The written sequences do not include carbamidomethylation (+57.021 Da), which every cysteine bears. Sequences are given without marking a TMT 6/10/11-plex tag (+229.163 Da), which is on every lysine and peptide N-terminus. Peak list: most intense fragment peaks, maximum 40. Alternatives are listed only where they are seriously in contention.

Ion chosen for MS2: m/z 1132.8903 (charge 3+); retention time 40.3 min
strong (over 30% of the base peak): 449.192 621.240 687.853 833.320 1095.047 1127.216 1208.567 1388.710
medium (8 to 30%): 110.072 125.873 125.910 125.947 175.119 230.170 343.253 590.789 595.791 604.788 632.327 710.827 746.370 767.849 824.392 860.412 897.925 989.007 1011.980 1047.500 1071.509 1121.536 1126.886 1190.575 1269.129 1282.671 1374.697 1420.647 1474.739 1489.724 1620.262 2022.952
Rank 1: LCENNPNHPN[+0.9840]NIFIDAIKPDGDNCR, 99%
Mods: deamidation on N10
Calculated mass: 3395.6393 Da
Protein: Adenylate kinase (adk, A0A6P1ZIH6)
Matched peaks: 110.072: H immonium, 175.119: y1, 230.170: tag ion, 343.253: b1, 449.192: y3, 595.791: y8^2, 604.788: b8^2, 621.240: y5, 632.327: b3, 687.853: y10^2, 710.827: b10^2, 746.370: b4, 767.849: b11^2, 824.392: b12^2, 833.320: y7, 860.412: b5, 897.925: b13^2, 989.007: y15^2, 1011.980: b15^2, 1047.500: b16^2, 1071.509: b7, 1095.047: y17^2, 1126.886: precursor-18^3, 1127.216: precursor-17^3, 1190.575: y8, 1208.567: b8, 1269.129: y20^2, 1282.671: b18^2, 1374.697: y10, 1388.710: b20^2, 1420.647: b10, 1474.739: b22^2, 1489.724: y11, 2022.952: b15

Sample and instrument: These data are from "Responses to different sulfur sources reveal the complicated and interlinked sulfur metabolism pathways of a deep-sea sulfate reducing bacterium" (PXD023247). Sample: Oceanidesulfovibrio marinus. The proteins underwent trypsin digestion. Peptides were fragmented with HCD and the spectra were recorded on Q Exactive Plus.